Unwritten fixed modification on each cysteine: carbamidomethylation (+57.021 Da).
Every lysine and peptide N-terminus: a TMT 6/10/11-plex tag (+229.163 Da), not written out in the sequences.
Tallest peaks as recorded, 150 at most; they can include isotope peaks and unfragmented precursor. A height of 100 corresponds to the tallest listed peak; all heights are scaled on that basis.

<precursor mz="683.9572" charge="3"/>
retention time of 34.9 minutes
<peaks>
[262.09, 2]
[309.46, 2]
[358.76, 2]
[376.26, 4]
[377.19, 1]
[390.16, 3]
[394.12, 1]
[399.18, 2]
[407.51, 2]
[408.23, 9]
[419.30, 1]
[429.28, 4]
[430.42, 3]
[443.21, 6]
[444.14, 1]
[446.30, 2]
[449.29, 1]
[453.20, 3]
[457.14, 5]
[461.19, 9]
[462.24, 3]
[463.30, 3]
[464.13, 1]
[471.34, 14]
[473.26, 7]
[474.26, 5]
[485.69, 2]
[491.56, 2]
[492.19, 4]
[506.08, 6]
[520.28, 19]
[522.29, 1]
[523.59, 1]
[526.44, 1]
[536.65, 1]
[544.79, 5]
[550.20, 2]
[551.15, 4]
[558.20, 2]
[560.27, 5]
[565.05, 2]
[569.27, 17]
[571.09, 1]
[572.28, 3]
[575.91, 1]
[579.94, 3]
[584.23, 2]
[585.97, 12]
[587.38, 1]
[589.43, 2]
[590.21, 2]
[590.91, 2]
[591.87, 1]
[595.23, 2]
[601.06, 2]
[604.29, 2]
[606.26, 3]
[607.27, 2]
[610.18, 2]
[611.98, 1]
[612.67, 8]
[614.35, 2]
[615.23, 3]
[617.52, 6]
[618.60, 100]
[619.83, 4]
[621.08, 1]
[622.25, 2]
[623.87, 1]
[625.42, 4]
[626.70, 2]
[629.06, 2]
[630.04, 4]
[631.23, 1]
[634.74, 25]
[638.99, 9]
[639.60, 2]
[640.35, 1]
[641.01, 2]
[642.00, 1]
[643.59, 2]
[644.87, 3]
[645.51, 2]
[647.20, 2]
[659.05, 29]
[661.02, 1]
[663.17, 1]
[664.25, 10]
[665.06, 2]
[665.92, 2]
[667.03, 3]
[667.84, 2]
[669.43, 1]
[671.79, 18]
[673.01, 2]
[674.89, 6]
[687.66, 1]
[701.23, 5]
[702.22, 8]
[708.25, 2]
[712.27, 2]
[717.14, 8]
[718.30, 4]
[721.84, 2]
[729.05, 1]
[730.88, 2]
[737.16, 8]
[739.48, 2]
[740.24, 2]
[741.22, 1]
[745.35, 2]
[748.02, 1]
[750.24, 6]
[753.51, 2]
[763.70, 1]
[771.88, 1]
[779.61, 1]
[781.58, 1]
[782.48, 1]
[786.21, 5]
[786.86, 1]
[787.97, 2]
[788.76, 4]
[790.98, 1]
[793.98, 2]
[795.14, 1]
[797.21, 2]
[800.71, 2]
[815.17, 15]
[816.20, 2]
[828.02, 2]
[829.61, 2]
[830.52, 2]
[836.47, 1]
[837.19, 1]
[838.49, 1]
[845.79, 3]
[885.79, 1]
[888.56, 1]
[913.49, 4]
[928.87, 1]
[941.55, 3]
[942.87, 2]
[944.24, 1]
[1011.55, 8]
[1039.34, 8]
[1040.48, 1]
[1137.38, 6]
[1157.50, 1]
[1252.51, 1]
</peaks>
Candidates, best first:
  GPS(+79.97)PS(+79.97)PVGS(+79.97)PASVAQSR - 90%
Bonds covered: 7 of 16
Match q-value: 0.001
Organism: Homo sapiens
Precursor neutral mass: 2048.850 Da
Order not shown by the fragments: G1-S3, P4-S5, P6-V7, G8-S9, P10-S12, Q15-R17
Annotated peaks: y3 (390.16), y4 (461.19), y5 (560.27), y8 2+ (408.23), y10 (1039.34), y10 2+ (520.28), y14 2+ (750.24), b3 (551.15), b5 (815.17), y10-H3PO4 2+ (471.34), b3-H3PO4 (453.20), b5-H3PO4 (717.14), b9-H3PO4 (1137.38), b15-H3PO4 2+ (845.79), b9-H3PO4 2+ or y12-H3PO4 2+ (569.27), b9 2+ or y12 2+ (618.60), y4 13C (462.24), b5 13C (816.20)

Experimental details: Species: Homo sapiens. Sample details: strain: HEK293T; material: cells; extract: phosphopeptide enrichment (Fe-NTA); fraction: 2. The protease used was trypsin. The instrument in this experiment was Orbitrap Fusion Lumos; ions were fragmented by CID. MS2 resolution: low (0.5 m/z tolerance).